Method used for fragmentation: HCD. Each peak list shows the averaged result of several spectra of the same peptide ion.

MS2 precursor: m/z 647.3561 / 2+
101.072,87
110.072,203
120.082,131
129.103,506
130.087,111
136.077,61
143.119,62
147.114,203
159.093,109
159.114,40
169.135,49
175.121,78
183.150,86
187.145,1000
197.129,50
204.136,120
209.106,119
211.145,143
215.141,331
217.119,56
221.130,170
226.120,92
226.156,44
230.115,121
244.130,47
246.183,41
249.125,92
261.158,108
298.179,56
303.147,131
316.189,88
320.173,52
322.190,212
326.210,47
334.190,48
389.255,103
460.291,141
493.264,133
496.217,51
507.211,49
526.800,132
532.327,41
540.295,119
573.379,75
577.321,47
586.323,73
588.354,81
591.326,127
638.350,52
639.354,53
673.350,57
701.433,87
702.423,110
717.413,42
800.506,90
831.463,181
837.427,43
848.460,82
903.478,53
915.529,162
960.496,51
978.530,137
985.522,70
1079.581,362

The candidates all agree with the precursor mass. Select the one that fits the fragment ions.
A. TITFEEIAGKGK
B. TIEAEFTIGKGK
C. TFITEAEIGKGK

TITFEEIAGKGK, labeled A.

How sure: 99%
Assignments: {"120.08": "imm(F)", "129.10": "y1-H2O", "130.09": "y1-NH3", "147.11": "y1", "187.15": "a2", "197.13": "b2-H2O", "204.14": "y2", "215.14": "b2", "221.13": "int. TF-CO", "249.13": "int. TF", "298.18": "b3-H2O", "316.19": "b3", "389.26": "y4", "460.29": "y5", "507.21": "int. TFEE", "540.30": "y10^2", "573.38": "y6", "638.35": "p-H2O^2", "702.42": "y7", "831.46": "y8", "978.53": "y9", "1079.58": "y10"}